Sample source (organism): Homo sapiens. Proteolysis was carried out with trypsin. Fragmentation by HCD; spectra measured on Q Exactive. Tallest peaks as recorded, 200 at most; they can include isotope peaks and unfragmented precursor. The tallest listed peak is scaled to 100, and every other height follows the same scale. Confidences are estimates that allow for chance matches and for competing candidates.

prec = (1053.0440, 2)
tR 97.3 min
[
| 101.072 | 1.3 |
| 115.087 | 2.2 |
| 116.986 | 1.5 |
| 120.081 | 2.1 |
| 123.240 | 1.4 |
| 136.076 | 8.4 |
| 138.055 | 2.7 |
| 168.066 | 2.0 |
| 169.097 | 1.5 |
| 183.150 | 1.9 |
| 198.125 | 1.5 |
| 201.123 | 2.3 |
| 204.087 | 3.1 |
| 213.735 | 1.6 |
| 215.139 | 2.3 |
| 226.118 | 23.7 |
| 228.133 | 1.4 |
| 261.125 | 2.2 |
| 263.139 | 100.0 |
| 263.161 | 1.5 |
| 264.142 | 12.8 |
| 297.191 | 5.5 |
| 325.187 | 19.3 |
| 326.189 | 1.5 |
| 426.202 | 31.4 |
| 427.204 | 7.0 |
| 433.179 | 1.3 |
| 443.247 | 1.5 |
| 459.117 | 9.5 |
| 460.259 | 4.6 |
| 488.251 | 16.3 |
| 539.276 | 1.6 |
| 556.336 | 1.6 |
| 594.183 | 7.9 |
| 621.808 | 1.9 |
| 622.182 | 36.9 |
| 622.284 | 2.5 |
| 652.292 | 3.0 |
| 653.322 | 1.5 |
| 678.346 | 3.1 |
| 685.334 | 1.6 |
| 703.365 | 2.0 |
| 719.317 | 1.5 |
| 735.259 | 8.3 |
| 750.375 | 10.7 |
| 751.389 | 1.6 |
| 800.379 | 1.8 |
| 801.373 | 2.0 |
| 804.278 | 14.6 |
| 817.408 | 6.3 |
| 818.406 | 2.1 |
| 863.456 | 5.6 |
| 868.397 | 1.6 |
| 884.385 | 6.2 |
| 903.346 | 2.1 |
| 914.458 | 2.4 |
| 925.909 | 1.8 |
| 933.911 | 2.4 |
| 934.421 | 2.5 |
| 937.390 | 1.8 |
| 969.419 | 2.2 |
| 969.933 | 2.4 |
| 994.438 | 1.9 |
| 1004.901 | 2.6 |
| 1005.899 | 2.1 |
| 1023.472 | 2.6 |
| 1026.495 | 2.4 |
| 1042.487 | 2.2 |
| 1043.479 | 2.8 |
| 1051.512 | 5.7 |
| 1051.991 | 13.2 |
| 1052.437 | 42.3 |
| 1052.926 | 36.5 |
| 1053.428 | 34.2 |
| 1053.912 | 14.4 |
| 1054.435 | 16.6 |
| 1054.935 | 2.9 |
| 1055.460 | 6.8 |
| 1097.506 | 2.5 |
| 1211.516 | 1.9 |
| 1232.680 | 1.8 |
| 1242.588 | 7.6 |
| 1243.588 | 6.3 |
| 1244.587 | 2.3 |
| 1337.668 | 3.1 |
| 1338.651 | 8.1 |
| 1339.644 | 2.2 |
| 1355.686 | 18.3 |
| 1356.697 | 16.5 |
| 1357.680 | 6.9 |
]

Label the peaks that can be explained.
y2 263.139; y3 426.202; y5 653.322; y6 750.375; y7 863.456; b2 201.123; b4 443.247; b5 556.336; b6 703.365; b7 817.408; b8 914.458; b11 1242.588; b12 1355.686; b7-NH3 800.379; b9-NH3 1026.495; b10-NH3 1097.506; b12-H2O 1337.668; b12-NH3 1338.651; internal-PQ 226.118; internal-QV 228.133; internal-LM[Oxidation] 261.125; internal-PQV 325.187; internal-PQVY 488.251; internal-PEAQL 539.276; imm(Q) 101.072; imm(F) 120.081; imm(Y) 136.076; y2 iso1 264.142; internal-PQV iso1 326.189; y3 iso1 427.204; b7 iso1 818.406; b11 iso1 1243.588; b11 iso2 1244.587; b12-NH3 iso1 1339.644; b12 iso1 1356.697

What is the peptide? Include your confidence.
TVLELM[Oxidation]NPEAQLPQVYPF
Confidence in the match: highly likely, 90%

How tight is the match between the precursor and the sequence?
Calculation gives m/z 1053.0348, hence an error of +8.7 ppm.

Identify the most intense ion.
That peak, m/z 263.139, is y2: the last 2 residues (PF), charge 1+.